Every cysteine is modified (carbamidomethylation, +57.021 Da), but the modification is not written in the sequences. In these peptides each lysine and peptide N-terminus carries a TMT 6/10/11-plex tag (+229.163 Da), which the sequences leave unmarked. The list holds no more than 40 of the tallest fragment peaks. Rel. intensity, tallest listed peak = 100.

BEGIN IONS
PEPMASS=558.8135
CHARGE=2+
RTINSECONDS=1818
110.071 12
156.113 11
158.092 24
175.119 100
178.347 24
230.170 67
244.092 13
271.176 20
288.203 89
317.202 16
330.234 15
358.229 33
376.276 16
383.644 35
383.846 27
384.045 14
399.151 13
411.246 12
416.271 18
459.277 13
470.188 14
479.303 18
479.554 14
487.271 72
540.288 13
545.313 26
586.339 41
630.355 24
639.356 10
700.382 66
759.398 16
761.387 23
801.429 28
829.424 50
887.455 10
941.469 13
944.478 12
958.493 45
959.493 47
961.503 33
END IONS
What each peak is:
175.119 → y1
288.203 → y2
630.355 → y5
759.398 → y6
358.229 → b1
487.271 → b2
586.339 → b3
700.382 → b4
829.424 → b5
158.092 → y1-NH3
271.176 → y2-NH3
330.234 → a1
459.277 → a2
801.429 → a5
244.092 → int(NE)
230.170 → tag ion
Top hit: QEVNELR
Reliability: 0.99
Molecular formula: C44[13C]4H82N13[15N]O16
Error: -1.2 ppm
Share of listed intensity explained: 58%
Bonds covered: 6 of 6
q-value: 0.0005
Measured neutral mass: 1115.612 Da
Order taken from the database: none

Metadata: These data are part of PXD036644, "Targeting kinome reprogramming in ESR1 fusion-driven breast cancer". The study's record names Homo sapiens and Mus musculus. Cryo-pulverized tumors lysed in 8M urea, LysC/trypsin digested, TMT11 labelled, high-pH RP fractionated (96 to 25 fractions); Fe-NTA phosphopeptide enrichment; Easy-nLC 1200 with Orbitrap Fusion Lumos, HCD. The sample: material: patient-derived xenograft tumor; clinical group: ER-positive breast cancer; fraction: 05. The digest was prepared with trypsin. Which fragmentation method? HCD.